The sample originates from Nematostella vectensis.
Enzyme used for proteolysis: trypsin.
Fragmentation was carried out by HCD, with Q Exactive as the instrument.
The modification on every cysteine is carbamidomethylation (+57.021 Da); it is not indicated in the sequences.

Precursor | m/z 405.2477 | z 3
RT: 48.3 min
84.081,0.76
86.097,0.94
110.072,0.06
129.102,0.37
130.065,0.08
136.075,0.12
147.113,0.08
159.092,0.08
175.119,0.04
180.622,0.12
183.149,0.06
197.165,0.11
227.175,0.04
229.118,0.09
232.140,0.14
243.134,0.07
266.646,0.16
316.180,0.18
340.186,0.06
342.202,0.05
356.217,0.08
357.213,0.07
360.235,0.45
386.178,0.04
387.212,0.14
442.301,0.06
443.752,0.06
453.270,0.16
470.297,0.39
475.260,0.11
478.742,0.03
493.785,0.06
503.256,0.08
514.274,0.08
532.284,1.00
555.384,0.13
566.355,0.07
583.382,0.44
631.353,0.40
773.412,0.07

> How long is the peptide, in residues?
The peptide is 11 residues long.

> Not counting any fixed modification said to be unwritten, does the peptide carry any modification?
Modifications to report: none.

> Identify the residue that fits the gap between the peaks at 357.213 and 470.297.
The difference is 113.084, which corresponds to leucine or isoleucine (L/I), residue mass 113.084.

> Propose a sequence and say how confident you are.
KVELIVGDGRK [0.99]

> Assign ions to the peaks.
y1 147.113, y3 360.235, y3²⁺ 180.622, y4 475.260, y5 532.284, y5²⁺ 266.646, y6 631.353, y6²⁺ 316.180, y9²⁺ 493.785, b3 357.213, b4 470.297, b5 583.382, y1-H2O 129.102, y5-H2O 514.274, b3-NH3 340.186, b4-NH3 453.270, b5-NH3 566.355, a4 442.301, a5 555.384, internal-LI 227.175, internal-VE 229.118, internal-EL 243.134, internal-VEL 342.202, internal-ELI 356.217, internal-GDGR 386.178, K-NH3 immonium 84.081, L/I immonium 86.097

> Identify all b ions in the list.
b3, b4 and b5.

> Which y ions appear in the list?
y1, y3, y4, y5, y6 and y9.